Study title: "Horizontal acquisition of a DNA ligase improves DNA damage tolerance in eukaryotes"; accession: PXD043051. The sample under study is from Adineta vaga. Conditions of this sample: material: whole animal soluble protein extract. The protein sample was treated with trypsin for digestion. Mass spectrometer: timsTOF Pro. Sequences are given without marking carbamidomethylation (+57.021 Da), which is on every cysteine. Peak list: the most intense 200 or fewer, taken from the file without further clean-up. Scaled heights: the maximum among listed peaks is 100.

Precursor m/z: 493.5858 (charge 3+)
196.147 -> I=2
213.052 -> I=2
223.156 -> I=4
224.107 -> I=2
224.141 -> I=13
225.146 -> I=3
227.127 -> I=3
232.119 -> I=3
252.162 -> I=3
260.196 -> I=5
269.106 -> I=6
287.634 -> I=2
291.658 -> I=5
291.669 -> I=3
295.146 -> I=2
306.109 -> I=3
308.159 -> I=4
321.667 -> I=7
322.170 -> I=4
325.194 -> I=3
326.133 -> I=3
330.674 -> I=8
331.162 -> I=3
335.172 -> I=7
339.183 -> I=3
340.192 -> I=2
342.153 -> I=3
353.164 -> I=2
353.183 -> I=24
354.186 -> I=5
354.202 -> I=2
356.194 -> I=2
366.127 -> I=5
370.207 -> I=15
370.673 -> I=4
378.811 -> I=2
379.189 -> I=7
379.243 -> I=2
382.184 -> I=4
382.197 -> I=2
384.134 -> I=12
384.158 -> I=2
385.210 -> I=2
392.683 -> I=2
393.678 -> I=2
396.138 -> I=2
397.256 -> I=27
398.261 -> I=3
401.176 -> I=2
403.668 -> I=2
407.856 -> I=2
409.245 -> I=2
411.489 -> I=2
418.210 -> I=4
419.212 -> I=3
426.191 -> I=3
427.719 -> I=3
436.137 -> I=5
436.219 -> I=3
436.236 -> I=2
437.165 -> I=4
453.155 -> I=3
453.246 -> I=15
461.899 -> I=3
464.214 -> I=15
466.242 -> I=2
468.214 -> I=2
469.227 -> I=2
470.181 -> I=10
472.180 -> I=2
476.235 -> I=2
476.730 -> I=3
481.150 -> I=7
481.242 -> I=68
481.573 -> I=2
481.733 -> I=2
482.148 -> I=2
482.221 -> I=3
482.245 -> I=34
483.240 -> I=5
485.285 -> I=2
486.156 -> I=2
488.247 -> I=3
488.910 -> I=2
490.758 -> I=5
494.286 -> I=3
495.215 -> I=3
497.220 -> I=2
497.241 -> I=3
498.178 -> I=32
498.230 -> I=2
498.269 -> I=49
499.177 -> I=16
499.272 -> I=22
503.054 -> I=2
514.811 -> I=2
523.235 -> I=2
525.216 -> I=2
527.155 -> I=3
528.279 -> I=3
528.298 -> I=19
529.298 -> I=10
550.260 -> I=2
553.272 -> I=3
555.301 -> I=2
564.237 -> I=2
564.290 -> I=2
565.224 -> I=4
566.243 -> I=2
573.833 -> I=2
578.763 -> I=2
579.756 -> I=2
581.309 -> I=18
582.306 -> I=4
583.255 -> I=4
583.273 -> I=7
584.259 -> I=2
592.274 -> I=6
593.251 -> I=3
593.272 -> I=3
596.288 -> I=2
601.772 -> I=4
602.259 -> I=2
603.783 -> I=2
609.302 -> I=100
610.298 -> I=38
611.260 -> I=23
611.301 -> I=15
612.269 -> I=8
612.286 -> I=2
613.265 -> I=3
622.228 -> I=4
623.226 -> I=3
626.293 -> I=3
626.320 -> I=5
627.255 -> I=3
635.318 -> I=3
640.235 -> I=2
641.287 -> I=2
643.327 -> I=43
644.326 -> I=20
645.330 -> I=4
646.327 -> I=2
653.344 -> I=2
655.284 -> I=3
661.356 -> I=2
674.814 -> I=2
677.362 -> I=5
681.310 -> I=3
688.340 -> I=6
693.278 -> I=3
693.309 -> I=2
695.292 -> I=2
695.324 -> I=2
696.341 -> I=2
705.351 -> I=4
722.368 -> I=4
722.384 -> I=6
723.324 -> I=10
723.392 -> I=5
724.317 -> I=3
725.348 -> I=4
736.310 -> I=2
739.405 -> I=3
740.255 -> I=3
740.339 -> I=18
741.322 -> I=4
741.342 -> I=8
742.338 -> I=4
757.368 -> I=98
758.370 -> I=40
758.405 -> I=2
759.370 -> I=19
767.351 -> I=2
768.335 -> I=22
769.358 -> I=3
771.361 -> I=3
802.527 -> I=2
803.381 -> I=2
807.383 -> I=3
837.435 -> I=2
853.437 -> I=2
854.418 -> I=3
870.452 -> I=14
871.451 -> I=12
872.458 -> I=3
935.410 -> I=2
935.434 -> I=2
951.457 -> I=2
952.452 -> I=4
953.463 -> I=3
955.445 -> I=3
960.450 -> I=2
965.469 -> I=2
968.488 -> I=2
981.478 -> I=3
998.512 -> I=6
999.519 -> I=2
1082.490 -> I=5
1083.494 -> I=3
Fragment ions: 260.196 [y2 +IK] | 397.256 [y3 +H] | 528.298 [y4 +M] | 643.327 [y5 +D] | 757.368 [y6 +N] | 379.189 [y6^2] | 870.452 [y7 +L] | 998.512 [y8 +Q] | 353.183 [b3 +QLE[Dehydrated]] | 481.242 [b4 +Q] | 609.302 [b5 +Q] | 722.384 [b6 +L] | 951.457 [b8 +ND] | 1082.490 [b9 +M] | 379.243 [y3-H2O] | 626.293 [y5-NH3] | 740.339 [y6-NH3] | 370.673 [y6-NH3^2] | 981.478 [y8-NH3] | 490.758 [y8-H2O^2] | 610.298 [y10-H2O^2] | 224.141 [b2-H2O] | 335.172 [b3-H2O] | 464.214 [b4-NH3] | 592.274 [b5-NH3] | 705.351 [b6-NH3] | 601.772 [b10-NH3^2] | 453.246 [a4] | 581.309 [a5] | 269.106 [internal MH] | 356.194 [internal QLN] | 370.207 [internal QQL] | 384.134 [internal DMH] | 497.220 [internal DMHI] | 498.178 [internal NDMH] | 225.146 [b2-H2O 13C] | 354.186 [b3 13C] | 398.261 [y3 13C] | 499.177 [internal NDMH 13C] | 529.298 [y4 13C] | 582.306 [a5 13C] | 593.272 [b5-NH3 13C] | 644.326 [y5 13C] | 645.330 [y5 13C2] | 723.392 [b6 13C] | 741.342 [y6-NH3 13C] | 758.370 [y6 13C] | 759.370 [y6 13C2] | 871.451 [y7 13C] | 872.458 [y7 13C2] | 999.519 [y8 13C] | 1083.494 [b9 13C]
Ranking:
- QLE[Dehydrated]QQLNDMHIK: probable
Modifications: dehydration on E3
Molecular formula: C63H103N19O20S
Calculated mass: 1477.7347 Da
Error: +0.6 ppm
Share of listed intensity explained: 58%
Bonds covered: 8 of 11
Stretches of unproven order: Q1-E3, I11-K12